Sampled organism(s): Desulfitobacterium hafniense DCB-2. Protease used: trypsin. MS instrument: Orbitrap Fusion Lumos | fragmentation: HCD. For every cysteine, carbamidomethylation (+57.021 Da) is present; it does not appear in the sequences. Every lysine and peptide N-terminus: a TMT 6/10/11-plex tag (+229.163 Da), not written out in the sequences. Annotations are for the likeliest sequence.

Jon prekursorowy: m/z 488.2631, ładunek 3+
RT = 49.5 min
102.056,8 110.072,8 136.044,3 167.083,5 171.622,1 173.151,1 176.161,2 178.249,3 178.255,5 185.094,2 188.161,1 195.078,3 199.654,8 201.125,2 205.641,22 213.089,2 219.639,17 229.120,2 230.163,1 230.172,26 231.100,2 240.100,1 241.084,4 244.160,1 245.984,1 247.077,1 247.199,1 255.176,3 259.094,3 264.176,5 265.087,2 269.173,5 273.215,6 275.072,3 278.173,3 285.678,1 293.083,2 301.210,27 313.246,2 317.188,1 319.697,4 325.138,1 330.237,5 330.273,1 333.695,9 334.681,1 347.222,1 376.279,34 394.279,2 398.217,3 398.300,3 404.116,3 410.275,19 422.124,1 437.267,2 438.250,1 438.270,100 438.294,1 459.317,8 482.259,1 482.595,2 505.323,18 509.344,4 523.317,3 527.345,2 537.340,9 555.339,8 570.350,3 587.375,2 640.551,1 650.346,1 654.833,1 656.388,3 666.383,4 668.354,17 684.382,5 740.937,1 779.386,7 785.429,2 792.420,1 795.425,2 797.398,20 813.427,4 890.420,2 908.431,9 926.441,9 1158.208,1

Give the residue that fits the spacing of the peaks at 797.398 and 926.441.
The separation is 129.043, consistent with glutamate (E) at residue mass 129.043.

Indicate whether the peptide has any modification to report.
Yes, namely dioxidation on M6.

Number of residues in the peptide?
8 amino acid residues.

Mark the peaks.
376.279 y1; 505.323 y2; 668.354 y3; 334.681 y3^2+; 797.398 y4; 926.441 y5; 301.210 b1; 438.270 b2; 219.639 b2^2+; 537.340 b3; 269.173 b3^2+; 666.383 b4; 333.695 b4^2+; 795.425 b5; 398.217 b5^2+; 244.160 y2-H2O^2+; 650.346 y3-H2O; 779.386 y4-H2O; 908.431 y5-H2O; 273.215 a1; 410.275 a2; 509.344 a3; 482.259 precursor-H2O^3+; 201.125 int. VE-CO; 229.120 int. VE; 231.100 int. EE-CO; 241.084 int. EE-H2O; 259.094 int. EE; 265.087 int. EM[Dioxidation]-CO; 275.072 int. EM[Dioxidation]-H2O; 293.083 int. EM[Dioxidation]; 404.116 int. EEM[Dioxidation]-H2O; 422.124 int. EEM[Dioxidation]; 102.056 E immonium; 110.072 H immonium; 230.172 cleaved tag; 482.595 precursor-H2O^3+ 13C

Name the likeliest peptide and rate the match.
- AHVEEM[Dioxidation]EK - probable